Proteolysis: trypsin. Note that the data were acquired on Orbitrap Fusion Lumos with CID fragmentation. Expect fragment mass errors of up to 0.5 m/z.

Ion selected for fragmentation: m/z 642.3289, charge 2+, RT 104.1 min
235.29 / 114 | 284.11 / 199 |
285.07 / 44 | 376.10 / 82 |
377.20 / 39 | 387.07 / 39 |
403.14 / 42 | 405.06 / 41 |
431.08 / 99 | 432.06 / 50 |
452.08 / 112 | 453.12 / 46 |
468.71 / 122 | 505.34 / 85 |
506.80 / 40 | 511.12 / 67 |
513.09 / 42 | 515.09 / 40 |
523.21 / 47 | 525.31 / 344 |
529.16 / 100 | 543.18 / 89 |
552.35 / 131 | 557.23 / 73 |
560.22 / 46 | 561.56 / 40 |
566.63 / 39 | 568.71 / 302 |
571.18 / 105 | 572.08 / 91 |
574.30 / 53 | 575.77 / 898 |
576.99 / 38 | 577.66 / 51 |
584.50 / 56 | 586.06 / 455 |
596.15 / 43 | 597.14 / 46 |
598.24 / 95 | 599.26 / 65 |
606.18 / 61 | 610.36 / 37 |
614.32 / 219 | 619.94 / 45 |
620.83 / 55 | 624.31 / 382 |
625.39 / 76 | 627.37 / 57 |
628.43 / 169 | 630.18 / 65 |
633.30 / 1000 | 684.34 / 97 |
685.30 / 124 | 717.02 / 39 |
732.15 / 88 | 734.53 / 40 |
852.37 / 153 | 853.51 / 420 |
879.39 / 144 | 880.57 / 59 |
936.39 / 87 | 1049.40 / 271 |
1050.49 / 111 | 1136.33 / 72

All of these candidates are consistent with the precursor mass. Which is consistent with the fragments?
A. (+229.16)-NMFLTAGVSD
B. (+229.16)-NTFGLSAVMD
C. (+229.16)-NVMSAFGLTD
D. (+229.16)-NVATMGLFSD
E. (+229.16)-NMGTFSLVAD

Select C ((+229.16)-NVMSAFGLTD).

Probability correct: 0.99
Interpreted peaks: 235.29 = y2 | 405.06 = y4 | 552.35 = y5 | 557.23 = b3-NH3 | 574.30 = b3 | 633.30 = precursor-H2O++ | 732.15 = b5 | 879.39 = b6 | 880.57 = b6 13C | 936.39 = b7 | 1049.40 = b8 | 1050.49 = b8 13C